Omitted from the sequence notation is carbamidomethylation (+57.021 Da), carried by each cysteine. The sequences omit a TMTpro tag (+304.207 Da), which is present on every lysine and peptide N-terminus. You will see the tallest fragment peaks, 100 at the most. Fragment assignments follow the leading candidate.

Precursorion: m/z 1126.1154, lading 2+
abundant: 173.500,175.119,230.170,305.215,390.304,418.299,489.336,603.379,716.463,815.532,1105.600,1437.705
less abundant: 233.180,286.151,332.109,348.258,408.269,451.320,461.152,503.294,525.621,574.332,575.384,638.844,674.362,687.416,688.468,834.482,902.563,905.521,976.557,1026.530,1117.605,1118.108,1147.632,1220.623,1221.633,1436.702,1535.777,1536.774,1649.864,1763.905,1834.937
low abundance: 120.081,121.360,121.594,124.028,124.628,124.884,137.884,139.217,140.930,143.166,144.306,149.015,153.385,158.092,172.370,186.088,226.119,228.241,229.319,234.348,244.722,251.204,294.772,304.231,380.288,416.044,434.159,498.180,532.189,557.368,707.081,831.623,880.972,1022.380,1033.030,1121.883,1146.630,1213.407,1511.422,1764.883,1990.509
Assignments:
mz,ion
175.119,y1
503.294,y4
574.332,y5
687.416,y6
834.482,y7
905.521,y8
976.557,y9
1105.600,y10
1220.623,y11
1436.702,y13
1535.777,y14
418.299,b1
489.336,b2
603.379,b3
716.463,b4
815.532,b5
902.563,b6
1146.630,b8
158.092,y1-NH3
286.151,y2-NH3
390.304,a1
575.384,a3
688.468,a4
1117.605,p-NH3²⁺
186.088,int(AN)
332.109,int(SED)
461.152,int(SEDE)
120.081,immonium F
305.215,whole tag
1118.108,p-NH3²⁺ isotope
Rank 1: IANLVSEDEAAFLASLQR (confidence 99%)
Formula: C93[13C]7H164N24[15N]2O32; Matched intensity: 60%; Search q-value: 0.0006; Protein: Alanine--tRNA ligase, mitochondrial (Aars2, D3ZX08); Neutral mass: 2250.216 Da

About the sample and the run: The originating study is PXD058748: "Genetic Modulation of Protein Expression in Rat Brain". Sample organism: Rattus norvegicus. Sample conditions: material: whole brain. Digestion: trypsin. For these measurements the instrument was Orbitrap Fusion and fragmentation was done by HCD.